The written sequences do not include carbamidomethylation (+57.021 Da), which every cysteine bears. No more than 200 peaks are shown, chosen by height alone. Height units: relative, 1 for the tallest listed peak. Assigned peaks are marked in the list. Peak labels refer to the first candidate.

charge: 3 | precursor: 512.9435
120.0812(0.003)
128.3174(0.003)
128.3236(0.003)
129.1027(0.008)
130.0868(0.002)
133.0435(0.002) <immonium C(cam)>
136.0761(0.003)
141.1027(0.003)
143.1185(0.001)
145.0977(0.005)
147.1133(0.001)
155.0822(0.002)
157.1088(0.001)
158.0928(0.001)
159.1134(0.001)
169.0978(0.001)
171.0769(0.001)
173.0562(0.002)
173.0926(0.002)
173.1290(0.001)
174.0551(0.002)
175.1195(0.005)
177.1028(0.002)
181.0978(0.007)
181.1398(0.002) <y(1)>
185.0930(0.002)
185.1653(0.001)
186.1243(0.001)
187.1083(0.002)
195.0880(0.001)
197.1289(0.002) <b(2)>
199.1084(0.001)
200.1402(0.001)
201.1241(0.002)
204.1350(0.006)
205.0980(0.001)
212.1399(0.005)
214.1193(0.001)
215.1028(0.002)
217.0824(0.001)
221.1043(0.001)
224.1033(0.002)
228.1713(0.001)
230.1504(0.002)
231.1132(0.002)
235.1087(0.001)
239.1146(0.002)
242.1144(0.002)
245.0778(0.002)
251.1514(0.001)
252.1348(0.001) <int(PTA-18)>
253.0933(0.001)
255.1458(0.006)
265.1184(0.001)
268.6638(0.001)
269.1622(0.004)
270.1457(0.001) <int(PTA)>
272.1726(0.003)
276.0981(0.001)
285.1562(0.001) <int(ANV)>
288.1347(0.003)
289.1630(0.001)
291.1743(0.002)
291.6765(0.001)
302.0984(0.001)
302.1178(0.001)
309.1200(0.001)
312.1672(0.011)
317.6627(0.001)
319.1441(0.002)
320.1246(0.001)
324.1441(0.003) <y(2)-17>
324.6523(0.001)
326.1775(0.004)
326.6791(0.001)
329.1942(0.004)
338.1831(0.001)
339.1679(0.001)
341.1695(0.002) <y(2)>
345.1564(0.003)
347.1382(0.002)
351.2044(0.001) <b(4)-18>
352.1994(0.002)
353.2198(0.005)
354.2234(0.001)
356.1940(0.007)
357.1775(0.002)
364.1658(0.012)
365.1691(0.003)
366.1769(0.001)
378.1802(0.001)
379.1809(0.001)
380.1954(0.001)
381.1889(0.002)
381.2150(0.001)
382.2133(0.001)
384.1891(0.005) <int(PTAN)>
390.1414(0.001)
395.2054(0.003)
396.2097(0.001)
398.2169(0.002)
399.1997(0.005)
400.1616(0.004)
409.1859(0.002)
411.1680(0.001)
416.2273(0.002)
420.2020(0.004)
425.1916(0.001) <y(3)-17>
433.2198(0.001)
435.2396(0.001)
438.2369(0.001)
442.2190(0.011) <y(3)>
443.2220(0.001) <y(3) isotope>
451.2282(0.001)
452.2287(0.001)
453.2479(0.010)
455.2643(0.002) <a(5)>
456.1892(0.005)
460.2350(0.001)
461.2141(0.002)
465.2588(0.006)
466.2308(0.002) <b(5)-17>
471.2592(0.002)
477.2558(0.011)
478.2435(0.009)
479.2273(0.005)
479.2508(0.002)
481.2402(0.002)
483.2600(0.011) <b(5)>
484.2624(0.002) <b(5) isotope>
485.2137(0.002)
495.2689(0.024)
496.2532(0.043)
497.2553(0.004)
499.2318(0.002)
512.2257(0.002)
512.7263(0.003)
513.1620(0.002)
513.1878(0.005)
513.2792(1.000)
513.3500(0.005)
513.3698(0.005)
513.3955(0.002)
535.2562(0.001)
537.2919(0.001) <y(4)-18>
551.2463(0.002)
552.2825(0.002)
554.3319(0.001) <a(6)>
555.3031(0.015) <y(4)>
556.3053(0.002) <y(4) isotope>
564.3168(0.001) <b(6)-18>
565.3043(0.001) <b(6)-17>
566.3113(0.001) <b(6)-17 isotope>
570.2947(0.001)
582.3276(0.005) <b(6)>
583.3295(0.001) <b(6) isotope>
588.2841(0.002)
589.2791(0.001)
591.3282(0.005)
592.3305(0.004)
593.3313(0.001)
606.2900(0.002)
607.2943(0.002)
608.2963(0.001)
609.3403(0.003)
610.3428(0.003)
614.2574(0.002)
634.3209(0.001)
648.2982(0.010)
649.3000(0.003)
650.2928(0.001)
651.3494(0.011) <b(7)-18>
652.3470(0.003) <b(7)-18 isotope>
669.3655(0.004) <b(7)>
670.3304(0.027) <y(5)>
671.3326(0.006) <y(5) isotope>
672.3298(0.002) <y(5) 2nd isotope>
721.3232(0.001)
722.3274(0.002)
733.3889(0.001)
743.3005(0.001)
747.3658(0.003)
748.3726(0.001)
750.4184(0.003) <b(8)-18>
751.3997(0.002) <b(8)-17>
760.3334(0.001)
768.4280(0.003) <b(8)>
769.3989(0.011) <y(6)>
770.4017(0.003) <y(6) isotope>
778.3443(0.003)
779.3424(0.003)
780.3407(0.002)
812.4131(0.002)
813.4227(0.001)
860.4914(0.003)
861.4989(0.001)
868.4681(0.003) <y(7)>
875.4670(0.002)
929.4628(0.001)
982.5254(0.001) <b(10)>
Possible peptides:
1. VPTANVSVVDLTCR(+6.02) 99%
Modified residues: a heavy SILAC label on R14; Chemical formula: C58[13C]6H111N19O22S; Explained intensity: 10%; Bond coverage: 10 of 13; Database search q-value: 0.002; Protein match: Glyceraldehyde-3-phosphate dehydrogenase (GAPDH, P04406); Residues: 235-248; Neutral mass: 1535.809 Da; Order not shown by the fragments: V1-P2, T3-N5

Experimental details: The material is from Homo sapiens. Sample details: material: nucleus pulposus; clinical group: adolescent idiopathic scoliosis (young, non-degenerated); treatment: ex vivo explant culture with heavy arginine and lysine in hypoxia (1% oxygen); time: 7 days; medium: arginine- and lysine-free alpha-MEM with 10% dialysed FBS, Arg6 and Lys4. Cleavage enzyme: trypsin. Precursors were fragmented using HCD; instrument: Orbitrap Fusion Lumos.